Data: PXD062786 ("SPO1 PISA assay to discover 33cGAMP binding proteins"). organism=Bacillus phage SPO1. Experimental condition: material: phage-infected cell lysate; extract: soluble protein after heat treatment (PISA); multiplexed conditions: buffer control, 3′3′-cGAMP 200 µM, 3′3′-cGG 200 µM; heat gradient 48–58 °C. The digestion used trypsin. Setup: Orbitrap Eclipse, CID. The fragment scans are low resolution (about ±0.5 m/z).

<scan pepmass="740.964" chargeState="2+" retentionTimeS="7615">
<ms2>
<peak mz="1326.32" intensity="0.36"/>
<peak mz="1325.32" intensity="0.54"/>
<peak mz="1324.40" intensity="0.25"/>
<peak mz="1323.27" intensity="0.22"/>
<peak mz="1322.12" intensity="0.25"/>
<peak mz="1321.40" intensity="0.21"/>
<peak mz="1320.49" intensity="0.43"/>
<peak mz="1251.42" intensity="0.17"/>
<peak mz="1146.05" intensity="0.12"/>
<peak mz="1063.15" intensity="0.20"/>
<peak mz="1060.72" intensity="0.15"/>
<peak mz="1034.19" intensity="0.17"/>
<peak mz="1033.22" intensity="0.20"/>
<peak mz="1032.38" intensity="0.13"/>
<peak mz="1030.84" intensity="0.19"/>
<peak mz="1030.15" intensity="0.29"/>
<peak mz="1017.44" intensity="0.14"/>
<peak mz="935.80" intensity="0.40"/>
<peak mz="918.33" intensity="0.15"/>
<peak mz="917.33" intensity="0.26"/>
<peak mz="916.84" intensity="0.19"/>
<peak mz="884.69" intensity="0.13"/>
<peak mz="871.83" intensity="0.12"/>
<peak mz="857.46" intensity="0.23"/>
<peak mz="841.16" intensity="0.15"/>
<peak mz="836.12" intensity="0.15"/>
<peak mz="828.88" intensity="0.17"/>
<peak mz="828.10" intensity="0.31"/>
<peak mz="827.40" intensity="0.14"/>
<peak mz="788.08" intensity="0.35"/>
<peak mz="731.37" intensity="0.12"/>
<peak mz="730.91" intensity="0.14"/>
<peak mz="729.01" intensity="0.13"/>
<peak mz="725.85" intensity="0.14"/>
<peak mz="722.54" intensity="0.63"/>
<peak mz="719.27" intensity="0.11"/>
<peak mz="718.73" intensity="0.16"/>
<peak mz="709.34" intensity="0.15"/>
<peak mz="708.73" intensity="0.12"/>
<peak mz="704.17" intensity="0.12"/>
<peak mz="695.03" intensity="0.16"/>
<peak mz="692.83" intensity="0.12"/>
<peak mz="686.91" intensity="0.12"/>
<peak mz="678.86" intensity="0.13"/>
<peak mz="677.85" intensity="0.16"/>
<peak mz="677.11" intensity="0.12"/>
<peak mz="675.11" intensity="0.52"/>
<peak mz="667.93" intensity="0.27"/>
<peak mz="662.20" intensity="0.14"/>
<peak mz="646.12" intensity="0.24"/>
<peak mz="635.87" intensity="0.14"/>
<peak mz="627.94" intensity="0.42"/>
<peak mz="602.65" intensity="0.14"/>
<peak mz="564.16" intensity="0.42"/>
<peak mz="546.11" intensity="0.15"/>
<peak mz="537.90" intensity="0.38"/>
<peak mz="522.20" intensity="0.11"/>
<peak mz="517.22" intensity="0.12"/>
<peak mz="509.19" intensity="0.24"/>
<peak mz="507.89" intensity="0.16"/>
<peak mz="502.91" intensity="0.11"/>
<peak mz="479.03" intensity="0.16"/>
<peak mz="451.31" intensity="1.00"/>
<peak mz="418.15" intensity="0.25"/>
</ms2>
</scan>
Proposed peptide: (+304.21)-LQEIEIK(+304.21)
Estimated probability: 0.95
Modified residues: a TMTpro tag on the N-terminus and a TMTpro tag on K7
Calculated mass: 1479.9158 Da
Bond coverage: 6 of 6
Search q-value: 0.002
Neutral mass: 1479.913 Da
Peak annotations: 418.15 b1+ | 451.31 y1+ | 546.11 b2+ | 564.16 y2+ | 675.11 b3+ | 788.08 b4+ | 917.33 b5+ | 918.33 b5+ 13C